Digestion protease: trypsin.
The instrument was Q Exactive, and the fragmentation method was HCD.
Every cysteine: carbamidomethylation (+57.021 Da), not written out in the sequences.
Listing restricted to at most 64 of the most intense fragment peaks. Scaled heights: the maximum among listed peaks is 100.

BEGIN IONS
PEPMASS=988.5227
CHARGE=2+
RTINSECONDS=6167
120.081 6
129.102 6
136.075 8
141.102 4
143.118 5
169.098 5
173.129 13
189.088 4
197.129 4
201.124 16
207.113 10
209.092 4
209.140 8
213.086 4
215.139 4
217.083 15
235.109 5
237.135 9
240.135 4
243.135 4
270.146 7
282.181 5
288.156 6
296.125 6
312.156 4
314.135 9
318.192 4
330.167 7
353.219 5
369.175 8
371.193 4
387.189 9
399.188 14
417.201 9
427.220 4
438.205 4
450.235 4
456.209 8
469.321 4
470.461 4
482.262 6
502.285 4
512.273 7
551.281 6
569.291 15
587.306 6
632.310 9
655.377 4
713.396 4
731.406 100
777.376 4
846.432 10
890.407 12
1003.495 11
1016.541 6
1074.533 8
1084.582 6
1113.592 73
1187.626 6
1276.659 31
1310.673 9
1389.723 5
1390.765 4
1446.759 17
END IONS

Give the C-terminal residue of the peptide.
Arginine (R).

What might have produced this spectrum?
SISEIGIYPAVDPLASTSR
Match probability: 0.99
Not ruled out: none in contention

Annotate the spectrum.
136.075: imm Y, 141.102: int PA-CO, 169.098: int PA, 173.129: a2, 189.088: int ST, 201.124: b2, 213.086: int DP, 215.139: int EI-CO, 217.083: int SE, 243.135: int EI, 270.146: b3-H2O, 282.181: int PLA, 288.156: b3, 312.156: int VDP, 330.167: int ISE, 387.189: int SEIG, 399.188: b4-H2O, 417.201: b4, 450.235: y4, 512.273: b5-H2O, 569.291: b6-H2O, 587.306: b6, 713.396: y7-H2O, 731.406: y7, 846.432: y8, 1016.541: y10, 1113.592: y11, 1276.659: y12, 1446.759: y14

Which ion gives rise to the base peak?
m/z: 731.406 | Ion: y7 | Description: the last 7 residues (PLASTSR), charge 1+

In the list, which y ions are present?
y4, y7, y8, y10, y11, y12 and y14.

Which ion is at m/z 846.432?
m/z 846.432 represents y8, namely the last 8 residues (DPLASTSR), charge 1+.